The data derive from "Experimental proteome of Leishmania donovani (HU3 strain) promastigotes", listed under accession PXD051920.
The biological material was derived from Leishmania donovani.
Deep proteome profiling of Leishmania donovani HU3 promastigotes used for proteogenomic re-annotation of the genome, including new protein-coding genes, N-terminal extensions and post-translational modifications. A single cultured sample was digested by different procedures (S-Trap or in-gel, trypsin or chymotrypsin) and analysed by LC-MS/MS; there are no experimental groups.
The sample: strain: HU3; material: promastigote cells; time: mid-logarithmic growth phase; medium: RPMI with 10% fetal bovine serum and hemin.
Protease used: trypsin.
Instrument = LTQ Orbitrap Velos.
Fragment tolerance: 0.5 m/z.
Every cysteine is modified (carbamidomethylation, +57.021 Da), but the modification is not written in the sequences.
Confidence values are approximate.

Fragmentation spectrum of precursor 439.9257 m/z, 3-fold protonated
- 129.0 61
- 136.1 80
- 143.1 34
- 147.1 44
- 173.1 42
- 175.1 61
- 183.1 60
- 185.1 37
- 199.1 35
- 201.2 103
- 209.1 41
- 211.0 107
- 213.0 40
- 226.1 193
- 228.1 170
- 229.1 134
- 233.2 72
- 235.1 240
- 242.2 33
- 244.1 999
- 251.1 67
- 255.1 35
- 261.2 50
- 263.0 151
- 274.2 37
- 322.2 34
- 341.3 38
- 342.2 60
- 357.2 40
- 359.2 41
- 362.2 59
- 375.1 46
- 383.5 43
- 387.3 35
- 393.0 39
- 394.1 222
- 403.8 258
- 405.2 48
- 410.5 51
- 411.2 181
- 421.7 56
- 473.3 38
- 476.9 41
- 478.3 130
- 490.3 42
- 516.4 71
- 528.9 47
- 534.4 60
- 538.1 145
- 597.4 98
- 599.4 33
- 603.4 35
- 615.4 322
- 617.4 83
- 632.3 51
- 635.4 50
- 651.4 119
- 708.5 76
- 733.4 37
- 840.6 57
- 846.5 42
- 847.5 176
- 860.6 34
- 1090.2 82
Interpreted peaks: y1 +K at 147.1, y2 +P at 244.1, y3 +D at 359.2, y8 at 840.6, b2 +VQ at 228.1, b4 +LH at 478.3, b7 +PTG at 733.4, b8 +L at 846.5, b10²⁺ +LD at 538.1, y1-H2O at 129.0, y2-H2O at 226.1, b2-NH3 at 211.0
Proposed peptides:
  VQLHPTGLLDPK (75%)
  VQLHPTGLIDPK (25%)
The I/L forms fit the peaks equally well.
Neutral mass: 1316.755 Da